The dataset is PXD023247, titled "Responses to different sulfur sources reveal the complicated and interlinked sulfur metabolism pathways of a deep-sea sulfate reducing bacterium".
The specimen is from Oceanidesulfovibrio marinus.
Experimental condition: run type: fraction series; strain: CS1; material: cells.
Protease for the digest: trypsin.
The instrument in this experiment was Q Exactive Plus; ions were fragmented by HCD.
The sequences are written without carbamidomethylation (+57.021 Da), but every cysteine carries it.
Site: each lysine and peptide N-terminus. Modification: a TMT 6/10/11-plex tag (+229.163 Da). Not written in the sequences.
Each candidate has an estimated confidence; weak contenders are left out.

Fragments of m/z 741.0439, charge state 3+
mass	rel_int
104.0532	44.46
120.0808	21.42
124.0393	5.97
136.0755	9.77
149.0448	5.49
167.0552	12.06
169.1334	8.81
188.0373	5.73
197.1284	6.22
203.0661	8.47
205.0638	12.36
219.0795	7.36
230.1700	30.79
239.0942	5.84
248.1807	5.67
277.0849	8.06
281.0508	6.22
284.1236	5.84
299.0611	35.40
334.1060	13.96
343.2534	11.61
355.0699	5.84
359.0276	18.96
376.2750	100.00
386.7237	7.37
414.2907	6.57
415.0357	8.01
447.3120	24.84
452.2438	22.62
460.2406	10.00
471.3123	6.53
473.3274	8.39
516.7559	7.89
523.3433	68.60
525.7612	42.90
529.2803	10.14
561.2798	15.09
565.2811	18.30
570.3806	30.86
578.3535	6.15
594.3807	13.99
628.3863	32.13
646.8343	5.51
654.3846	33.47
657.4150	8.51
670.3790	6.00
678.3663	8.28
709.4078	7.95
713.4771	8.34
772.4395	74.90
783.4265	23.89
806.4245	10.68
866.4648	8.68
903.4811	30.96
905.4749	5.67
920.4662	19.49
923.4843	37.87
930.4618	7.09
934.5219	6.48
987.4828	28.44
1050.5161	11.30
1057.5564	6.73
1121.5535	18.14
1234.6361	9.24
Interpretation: IAGVSDMM[+15.9949]ALGM[+15.9949]EMFK (fairly high, 95%)
Modified residues: oxidation on M8 and oxidation on M12
Matched intensity: 60%
Backbone bonds with an ion: 15 of 15
Protein: inorganic diphosphatase (DQK91_20870, A0A6M4XCM7)
Location: 169-184
Protein's organism: Oceanidesulfovibrio marinus
Peak assignments: 376.2750 -> y1 | 523.3433 -> y2 | 654.3846 -> y3 | 783.4265 -> y4 | 930.4618 -> y5 | 987.4828 -> y6 | 343.2534 -> b1 | 414.2907 -> b2 | 471.3123 -> b3 | 570.3806 -> b4 | 657.4150 -> b5 | 772.4395 -> b6 | 903.4811 -> b7 | 1050.5161 -> b8 | 1121.5535 -> b9 | 1234.6361 -> b10 | 866.4648 -> y5-CH4SO | 923.4843 -> y6-CH4SO | 1057.5564 -> b9-CH4SO | 203.0661 -> int SD | 205.0638 -> int GM[+15.9949] | 219.0795 -> int M[+15.9949]A | 277.0849 -> int M[+15.9949]E | 334.1060 -> int SDM | 104.0532 -> Imm-M | 120.0808 -> Imm-F | 230.1700 -> cleaved tag